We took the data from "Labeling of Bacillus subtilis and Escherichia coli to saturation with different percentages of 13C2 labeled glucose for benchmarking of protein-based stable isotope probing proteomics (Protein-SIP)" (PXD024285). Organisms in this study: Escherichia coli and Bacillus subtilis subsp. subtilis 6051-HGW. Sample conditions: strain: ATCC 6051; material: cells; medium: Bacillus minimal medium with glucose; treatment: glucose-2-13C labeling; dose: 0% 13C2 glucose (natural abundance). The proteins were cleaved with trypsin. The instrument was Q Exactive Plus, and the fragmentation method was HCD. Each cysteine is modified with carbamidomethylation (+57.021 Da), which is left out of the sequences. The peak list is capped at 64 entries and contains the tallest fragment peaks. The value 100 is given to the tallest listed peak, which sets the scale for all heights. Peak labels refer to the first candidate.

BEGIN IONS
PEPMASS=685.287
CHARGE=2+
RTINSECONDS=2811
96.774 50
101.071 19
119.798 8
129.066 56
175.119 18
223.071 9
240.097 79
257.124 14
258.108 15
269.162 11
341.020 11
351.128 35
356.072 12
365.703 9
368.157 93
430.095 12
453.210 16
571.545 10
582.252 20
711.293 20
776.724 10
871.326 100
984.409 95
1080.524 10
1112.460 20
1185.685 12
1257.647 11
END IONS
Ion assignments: 175.119 = y_1 +R; 453.210 = y_3 +YD; 582.252 = y_4 +E; 711.293 = y_5 +E; 871.326 = y_6 +C; 984.409 = y_7 +L; 1112.460 = y_8 +Q; 258.108 = b_2 +EQ; 240.097 = b_2-H2O; 368.157 = b_3-H2O; 257.124 = int. QQ; 101.071 = Imm-Q
Candidates, best first:
- EQQLCEEYDR (99%)
Modifications: only the fixed ones; Chemical formula: C55H84N16O23S; Calculated mass: 1368.5616 Da; Protein's organism: Bacillus subtilis